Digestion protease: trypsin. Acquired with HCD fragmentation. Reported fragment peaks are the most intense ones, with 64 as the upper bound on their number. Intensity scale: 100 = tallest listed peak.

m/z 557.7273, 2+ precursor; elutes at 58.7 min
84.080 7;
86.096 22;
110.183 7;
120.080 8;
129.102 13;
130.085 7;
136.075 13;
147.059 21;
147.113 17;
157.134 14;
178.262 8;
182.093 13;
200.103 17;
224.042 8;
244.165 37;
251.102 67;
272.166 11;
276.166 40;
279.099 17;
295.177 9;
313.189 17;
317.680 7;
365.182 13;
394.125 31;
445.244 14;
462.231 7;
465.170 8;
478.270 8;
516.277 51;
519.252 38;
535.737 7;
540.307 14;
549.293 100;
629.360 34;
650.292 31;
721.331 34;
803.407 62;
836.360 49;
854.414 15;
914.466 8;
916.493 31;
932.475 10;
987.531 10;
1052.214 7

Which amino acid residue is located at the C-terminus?
Residue: arginine (R).

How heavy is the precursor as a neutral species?
The expression (m/z − 1.00728) × 2 evaluates to 1113.440 Da.

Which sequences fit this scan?
DYDAMGADTR (confidence 0.99)

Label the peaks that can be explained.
{"136.08": "imm. Y", "251.10": "a2", "276.17": "y2", "279.10": "b2", "394.13": "b3", "462.23": "y4", "519.25": "y5", "650.29": "y6", "721.33": "y7", "836.36": "y8"}

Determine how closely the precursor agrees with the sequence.
Error +0.3 ppm vs. calculated m/z 557.7271.